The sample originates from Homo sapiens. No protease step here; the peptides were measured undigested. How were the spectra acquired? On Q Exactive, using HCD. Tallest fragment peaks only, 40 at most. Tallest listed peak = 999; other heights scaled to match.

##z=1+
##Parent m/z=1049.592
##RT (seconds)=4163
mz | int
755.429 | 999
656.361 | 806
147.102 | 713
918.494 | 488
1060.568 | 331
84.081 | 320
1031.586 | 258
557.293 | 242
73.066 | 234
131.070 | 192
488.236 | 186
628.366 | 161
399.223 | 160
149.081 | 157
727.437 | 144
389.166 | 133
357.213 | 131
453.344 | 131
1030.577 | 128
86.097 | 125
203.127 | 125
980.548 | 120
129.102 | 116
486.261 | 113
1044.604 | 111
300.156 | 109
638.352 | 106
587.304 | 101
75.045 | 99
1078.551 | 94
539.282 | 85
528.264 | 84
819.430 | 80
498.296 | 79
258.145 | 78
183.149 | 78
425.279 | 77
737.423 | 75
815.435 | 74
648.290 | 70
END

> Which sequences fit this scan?
KEVEAVVYL (confidence 0.99)

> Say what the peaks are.
- 258.145: b2
- 357.213: b3
- 486.261: b4
- 557.293: b5
- 656.361: b6
- 755.429: b7
- 918.494: b8
- 539.282: b5-H2O
- 638.352: b6-H2O
- 737.423: b7-H2O
- 628.366: a6
- 727.437: a7
- 1031.586: parent-H2O
- 300.156: internal VEA
- 399.223: internal VEAV
- 84.081: K-NH3 immonium
- 86.097: L/I immonium

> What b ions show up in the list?
b2, b3, b4, b5, b6, b7 and b8.

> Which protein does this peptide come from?
2-(3-amino-3-carboxypropyl)histidine synthase subunit 1 (DPH1, Q9BZG8), residues 221 to 229.

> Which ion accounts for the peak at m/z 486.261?
m/z: 486.261 | Ion: b4 | Description: the first 4 residues (KEVE), charge 1+

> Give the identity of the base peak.
At m/z 755.429 the ion is b7, which denotes the first 7 residues (KEVEAVV), charge 1+.